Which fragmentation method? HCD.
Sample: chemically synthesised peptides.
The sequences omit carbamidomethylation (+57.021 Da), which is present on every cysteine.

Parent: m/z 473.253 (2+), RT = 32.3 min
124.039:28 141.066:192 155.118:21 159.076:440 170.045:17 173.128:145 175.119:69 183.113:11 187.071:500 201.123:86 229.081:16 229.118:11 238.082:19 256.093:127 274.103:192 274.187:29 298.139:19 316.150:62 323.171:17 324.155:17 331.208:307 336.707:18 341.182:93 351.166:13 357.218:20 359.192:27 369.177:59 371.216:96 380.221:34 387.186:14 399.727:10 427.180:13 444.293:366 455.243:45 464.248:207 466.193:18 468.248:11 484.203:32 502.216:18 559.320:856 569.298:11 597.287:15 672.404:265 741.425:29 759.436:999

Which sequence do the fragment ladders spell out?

The precursor at m/z 473.253 with charge 2+ has a neutral mass of 944.491 Da.

Start at 19.018 (water plus a proton) and follow the y series from the C-terminus:
y1 175.119: +156.101 = R
y2 274.187: +99.068 = V
y3 331.208: +57.021 = G
y4 444.293: +113.085 = L/I
y5 559.320: +115.027 = D
y6 672.404: +113.084 = L/I
y7 759.436: +87.032 = S
The gap from the last y ion to the whole peptide (MH+) is 186.06, which corresponds to a gap, perhaps W, or A + D, or E + G

From the N-terminus, the b series, with one proton (1.007) as its origin:
b? 187.071: +186.064 = a gap, perhaps W, or A + D, or E + G
b? 274.103: +87.032 = S
b? 387.186: +113.083 = L/I
b? 502.216: +115.030 = D

Together the steps give [gap 186.064]SLDLGVR, with each open stretch written as its mass. L stands for leucine or isoleucine, which have the same mass.

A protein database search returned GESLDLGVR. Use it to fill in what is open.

186.064 = GE (calculated 186.064)
Whole peptide: calculated 944.493 Da, measured 944.491.

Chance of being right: 99%
Ion assignments: 159.08: a2 | 173.13: internal-SL-CO | 175.12: y1 | 183.11: internal-SL-H2O | 187.07: b2 | 201.12: internal-SL | 229.12: internal-LD | 256.09: b3-H2O | 274.10: b3 | 274.19: y2 | 298.14: internal-SLD-H2O | 316.15: internal-SLD | 331.21: y3 | 336.71: y6++ | 359.19: a4 | 369.18: b4-H2O | 371.22: y7-H2O++ | 380.22: y7++ | 387.19: b4 | 444.29: y4 | 464.25: prec-H2O++ | 484.20: b5-H2O | 502.22: b5 | 559.32: y5 | 597.29: b6-H2O | 672.40: y6 | 741.43: y7-H2O | 759.44: y7